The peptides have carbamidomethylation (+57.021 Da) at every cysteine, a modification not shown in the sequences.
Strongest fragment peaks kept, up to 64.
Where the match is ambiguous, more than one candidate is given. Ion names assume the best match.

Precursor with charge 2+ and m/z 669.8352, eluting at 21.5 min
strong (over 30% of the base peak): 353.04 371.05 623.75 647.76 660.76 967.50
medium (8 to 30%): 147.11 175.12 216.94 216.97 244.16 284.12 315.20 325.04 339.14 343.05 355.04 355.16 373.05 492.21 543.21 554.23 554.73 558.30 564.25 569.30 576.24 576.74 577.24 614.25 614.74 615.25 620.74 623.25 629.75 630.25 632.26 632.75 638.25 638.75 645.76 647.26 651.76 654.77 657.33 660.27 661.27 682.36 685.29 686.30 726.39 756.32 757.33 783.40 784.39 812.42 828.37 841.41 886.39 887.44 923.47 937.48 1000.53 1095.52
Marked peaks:
147.11  y1
244.16  y2
315.20  y3
339.14  b3
569.30  y10²⁺
887.44  y8
1000.53  y9
1095.52  b10
Proposed peptide: SNHISQEEVAPK (confidence 90%)
Mods: none
Calculated mass: 1337.6575 Da
Share of listed intensity explained: 10%
Backbone bonds with an ion: 6 of 11
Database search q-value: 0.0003
From protein: Ubiquitin carboxyl-terminal hydrolase 16 (USP16, Q08DA3)
Measured neutral mass: 1337.656 Da

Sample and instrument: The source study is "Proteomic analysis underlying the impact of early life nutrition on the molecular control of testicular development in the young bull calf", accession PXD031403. The sample material stems from Bos taurus. The sample: material: testes parenchyma. Protease for the digest: trypsin. Precursors were fragmented using HCD; instrument: Q Exactive.